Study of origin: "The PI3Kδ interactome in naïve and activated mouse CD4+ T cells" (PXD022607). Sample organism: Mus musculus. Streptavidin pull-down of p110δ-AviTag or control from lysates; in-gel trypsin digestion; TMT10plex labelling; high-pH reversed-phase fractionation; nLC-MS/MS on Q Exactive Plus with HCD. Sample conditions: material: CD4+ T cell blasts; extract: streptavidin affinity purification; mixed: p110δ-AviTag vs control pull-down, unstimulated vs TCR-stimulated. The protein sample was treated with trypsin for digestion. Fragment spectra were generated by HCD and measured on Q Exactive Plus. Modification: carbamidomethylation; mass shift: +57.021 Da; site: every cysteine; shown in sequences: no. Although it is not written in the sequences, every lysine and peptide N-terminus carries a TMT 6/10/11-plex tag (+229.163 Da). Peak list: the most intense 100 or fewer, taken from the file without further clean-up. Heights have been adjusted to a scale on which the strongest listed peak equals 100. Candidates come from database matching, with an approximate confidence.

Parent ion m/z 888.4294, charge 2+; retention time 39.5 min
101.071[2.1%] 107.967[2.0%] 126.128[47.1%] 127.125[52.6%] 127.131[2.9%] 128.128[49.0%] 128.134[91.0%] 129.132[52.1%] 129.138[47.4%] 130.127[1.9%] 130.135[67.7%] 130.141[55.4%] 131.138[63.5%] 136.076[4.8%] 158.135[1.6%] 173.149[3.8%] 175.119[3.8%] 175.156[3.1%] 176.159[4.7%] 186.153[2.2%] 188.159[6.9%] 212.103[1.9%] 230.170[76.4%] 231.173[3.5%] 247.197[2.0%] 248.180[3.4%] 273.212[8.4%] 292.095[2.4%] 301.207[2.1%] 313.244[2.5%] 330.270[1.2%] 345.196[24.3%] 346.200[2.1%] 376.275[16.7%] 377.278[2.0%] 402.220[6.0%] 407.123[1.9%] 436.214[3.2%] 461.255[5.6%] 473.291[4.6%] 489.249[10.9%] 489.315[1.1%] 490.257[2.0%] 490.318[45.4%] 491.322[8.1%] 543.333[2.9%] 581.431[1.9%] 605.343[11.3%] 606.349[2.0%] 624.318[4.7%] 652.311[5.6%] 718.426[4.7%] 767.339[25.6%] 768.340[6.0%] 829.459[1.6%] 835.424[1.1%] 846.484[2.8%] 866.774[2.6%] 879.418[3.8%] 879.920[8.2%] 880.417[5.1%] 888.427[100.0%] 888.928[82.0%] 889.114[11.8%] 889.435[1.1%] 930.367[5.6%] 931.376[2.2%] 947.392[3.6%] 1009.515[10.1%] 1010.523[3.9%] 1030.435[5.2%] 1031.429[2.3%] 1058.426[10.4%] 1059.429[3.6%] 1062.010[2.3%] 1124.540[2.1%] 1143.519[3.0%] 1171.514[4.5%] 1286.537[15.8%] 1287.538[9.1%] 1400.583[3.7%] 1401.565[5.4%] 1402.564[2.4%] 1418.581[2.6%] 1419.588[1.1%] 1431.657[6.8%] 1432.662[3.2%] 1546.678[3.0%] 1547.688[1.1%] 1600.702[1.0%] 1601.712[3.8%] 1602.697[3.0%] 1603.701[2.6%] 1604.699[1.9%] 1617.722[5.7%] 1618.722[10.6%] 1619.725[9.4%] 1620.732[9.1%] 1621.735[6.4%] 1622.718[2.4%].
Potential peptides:
- DGSYDM(+31.99)QIDNK	90%
Calculated monoisotopic mass: 1774.8449 Da; Error: -0.4 ppm; Intensity explained: 88%; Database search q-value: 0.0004; Protein match: Methylcrotonoyl-CoA carboxylase subunit alpha, mitochondrial (Mccc1, Q99MR8); Location: 567-577; Neutral mass: 1774.844 Da; Order taken from the database: none
Peak assignments:
888.427: parent++
128.134: tag reporter
888.928: parent++ M+1
230.170: cleaved tag
130.135: tag reporter
131.138: tag reporter
130.141: tag reporter
127.125: tag reporter
129.132: tag reporter
128.128: tag reporter
129.138: tag reporter
126.128: tag reporter
490.318: y2
767.339: b5
345.196: b1
376.275: y1
1286.537: b9
605.343: y3
489.249: b3
1058.426: b7
1009.515: y6
1287.538: b9 M+1
879.920: parent-NH3++
491.322: y2 M+1
1431.657: y10
768.340: b5 M+1
402.220: b2
461.255: a3
652.311: b4
930.367: b6
1030.435: a7
880.417: parent-NH3++ M+1
136.076: immonium Y
718.426: y4
624.318: a4
473.291: y2-NH3
1171.514: b8
1010.523: y6 M+1
879.418: parent-H2O++
1400.583: b10
1059.429: b7 M+1
231.173: cleaved tag M+1
1432.662: y10 M+1
1143.519: a8
127.131: tag reporter
846.484: y5
292.095: int M(+31.99)Q
1031.429: a7 M+1
931.376: b6 M+1
101.071: immonium Q
346.200: b1 M+1
1124.540: y7
606.349: y3 M+1
490.257: b3 M+1
377.278: y1 M+1
407.123: int DM(+31.99)Q
130.127: tag reporter
829.459: y5-NH3
889.435: parent++ M+2